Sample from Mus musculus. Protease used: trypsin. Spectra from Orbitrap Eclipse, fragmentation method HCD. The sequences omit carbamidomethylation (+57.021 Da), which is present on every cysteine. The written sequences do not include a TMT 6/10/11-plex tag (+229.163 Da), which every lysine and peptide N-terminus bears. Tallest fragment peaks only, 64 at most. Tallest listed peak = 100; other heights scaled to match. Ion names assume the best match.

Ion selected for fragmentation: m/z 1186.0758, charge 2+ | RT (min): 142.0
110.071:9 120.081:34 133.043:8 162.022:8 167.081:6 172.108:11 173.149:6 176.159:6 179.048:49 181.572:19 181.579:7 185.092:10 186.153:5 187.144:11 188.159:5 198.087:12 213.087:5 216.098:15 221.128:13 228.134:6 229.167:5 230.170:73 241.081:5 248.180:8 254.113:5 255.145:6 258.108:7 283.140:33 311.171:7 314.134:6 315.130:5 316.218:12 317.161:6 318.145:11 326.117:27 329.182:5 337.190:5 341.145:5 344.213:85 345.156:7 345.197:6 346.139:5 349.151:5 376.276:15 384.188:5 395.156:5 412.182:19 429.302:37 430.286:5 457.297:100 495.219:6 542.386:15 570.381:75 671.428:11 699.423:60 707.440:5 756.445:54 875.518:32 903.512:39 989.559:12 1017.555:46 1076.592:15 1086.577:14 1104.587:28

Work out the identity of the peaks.
y1 +C at 179.048, y2 +F at 326.117, b1 +N at 344.213, b2 +L at 457.297, b3 +I at 570.381, b4 +E at 699.423, b5 +G at 756.445, b6 +F at 903.512, b7 +N at 1017.555, b8 +S at 1104.587, b8-H2O at 1086.577, a1 at 316.218, a2 at 429.302, a3 at 542.386, a4 at 671.428, a6 at 875.518, a7 at 989.559, a8 at 1076.592, internal SP-H2O at 167.081, internal SP at 185.092, internal NT-H2O at 198.087, internal NT at 216.098, internal LN at 228.134, internal QE at 258.108, internal PGQ at 283.140, internal TLN-H2O at 311.171, internal GQE at 315.130, internal TLN at 329.182, internal FNS at 349.151, internal PGQE at 412.182, immonium F at 120.081, immonium C(cam) at 133.043, intact tag at 230.170

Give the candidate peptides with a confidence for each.
NLIEGFNSPGQETTLNTFC
Match probability: 99%

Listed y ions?
y1 and y2.

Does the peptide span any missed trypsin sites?
No missed sites.